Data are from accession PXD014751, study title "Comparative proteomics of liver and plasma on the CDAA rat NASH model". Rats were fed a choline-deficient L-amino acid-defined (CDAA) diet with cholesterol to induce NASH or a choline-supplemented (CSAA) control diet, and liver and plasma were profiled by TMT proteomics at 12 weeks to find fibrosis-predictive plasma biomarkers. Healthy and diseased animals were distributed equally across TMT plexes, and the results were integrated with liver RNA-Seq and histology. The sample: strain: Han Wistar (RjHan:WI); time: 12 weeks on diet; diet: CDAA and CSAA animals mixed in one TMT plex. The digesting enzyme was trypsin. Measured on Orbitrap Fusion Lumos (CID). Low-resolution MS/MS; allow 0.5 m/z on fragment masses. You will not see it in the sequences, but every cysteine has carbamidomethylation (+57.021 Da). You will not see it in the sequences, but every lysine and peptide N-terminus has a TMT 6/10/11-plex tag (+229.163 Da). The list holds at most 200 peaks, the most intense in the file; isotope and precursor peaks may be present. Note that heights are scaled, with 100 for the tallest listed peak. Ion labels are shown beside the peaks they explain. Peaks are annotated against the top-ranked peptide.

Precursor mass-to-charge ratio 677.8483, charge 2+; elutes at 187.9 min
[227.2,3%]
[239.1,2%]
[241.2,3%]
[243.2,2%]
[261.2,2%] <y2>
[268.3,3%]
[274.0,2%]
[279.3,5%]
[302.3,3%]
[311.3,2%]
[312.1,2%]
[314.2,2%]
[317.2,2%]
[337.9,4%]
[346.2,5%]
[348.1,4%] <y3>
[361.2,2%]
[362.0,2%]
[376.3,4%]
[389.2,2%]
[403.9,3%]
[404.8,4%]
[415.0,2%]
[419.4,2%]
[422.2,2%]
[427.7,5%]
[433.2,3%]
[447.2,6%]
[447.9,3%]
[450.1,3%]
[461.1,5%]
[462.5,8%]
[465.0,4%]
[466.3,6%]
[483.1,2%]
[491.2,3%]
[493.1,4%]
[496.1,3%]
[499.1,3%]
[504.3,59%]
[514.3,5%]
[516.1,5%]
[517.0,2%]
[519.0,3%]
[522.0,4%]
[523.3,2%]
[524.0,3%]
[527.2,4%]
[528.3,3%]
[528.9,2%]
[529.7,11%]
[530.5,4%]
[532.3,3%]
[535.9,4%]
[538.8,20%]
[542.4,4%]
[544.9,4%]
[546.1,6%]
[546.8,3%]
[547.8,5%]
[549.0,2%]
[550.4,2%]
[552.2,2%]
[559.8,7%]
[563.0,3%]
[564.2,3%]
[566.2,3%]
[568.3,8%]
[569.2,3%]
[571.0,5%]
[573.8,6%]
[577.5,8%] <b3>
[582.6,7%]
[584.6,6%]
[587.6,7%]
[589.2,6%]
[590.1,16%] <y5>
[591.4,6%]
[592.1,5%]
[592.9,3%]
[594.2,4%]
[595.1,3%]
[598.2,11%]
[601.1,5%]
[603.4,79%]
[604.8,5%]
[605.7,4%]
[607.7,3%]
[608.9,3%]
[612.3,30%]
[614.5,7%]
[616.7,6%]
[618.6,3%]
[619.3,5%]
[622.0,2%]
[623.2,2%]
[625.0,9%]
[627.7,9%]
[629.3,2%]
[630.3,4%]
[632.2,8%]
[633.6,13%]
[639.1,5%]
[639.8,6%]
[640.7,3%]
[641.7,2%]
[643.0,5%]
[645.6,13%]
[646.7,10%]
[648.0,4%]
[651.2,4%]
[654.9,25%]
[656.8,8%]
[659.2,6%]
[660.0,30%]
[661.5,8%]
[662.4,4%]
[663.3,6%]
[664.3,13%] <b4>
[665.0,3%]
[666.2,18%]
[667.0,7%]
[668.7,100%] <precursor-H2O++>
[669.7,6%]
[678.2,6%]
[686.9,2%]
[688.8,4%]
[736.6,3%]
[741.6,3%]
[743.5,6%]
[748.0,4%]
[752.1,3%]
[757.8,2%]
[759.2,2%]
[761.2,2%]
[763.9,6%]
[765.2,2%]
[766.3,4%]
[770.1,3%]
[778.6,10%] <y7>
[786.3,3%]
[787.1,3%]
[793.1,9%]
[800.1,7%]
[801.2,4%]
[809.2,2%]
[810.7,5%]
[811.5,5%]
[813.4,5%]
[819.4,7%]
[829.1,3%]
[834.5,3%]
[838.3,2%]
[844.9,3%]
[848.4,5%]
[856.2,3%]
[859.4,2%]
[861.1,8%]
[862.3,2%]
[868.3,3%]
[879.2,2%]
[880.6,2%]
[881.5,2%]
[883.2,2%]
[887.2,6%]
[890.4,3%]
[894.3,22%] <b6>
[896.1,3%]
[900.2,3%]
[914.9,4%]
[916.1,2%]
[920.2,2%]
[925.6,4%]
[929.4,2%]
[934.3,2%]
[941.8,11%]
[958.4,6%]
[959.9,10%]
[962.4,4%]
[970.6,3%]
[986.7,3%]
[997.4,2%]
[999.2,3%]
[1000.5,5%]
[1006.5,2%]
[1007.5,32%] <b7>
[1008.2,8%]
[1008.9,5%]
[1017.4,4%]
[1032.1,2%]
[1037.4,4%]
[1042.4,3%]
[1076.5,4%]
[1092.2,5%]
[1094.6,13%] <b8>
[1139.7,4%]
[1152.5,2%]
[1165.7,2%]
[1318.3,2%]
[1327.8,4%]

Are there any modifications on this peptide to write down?
Negative.

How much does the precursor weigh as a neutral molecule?
M = (m/z − 1.00728) × 2 = 1353.682 Da.

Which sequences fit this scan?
{"FAESTEISEL": "99%"}

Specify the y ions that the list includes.
y2, y3, y5 and y7.